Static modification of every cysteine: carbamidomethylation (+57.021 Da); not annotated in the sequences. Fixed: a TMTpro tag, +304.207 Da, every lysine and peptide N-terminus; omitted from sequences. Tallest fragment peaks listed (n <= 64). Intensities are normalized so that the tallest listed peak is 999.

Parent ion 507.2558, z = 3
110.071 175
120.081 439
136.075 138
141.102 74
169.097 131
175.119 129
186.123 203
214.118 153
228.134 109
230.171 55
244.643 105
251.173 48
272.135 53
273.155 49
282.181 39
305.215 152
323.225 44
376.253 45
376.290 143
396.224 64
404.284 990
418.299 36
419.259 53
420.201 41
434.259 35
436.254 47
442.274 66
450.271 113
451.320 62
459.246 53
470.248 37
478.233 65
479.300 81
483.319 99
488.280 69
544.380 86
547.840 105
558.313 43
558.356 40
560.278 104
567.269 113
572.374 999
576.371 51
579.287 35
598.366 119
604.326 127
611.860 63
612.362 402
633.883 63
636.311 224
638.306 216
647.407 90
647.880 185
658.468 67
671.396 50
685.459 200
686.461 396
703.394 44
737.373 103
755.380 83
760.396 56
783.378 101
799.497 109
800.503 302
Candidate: NCGFVAFMNR
How sure: very high
Modified residues: only the fixed ones
Molecular formula: C60[13C]7H103N17[15N]2O17S2
Precursor error: +3.9 ppm
Share of listed intensity explained: 20%
Cleavages seen: 8 of 9
Protein match: U2 snRNP-associated SURP motif-containing protein (U2SURP, O15042)
Position in protein: 319-328
Species: Homo sapiens
Order taken from the database: M8-N9
Fragment matches: 120.08 [imm. F], 175.12 [y1], 272.14 [y2-NH3], 305.22 [cleaved tag], 419.26 [b1], 420.20 [y3], 567.27 [y4], 579.29 [b2], 636.31 [b3], 638.31 [y5], 737.37 [y6], 755.38 [a4], 783.38 [b4]

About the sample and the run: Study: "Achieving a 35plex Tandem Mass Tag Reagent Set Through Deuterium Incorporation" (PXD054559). Organism(s): Homo sapiens. Recorded for this sample: material: cells. Digestion enzyme: trypsin. Fragmentation: HCD.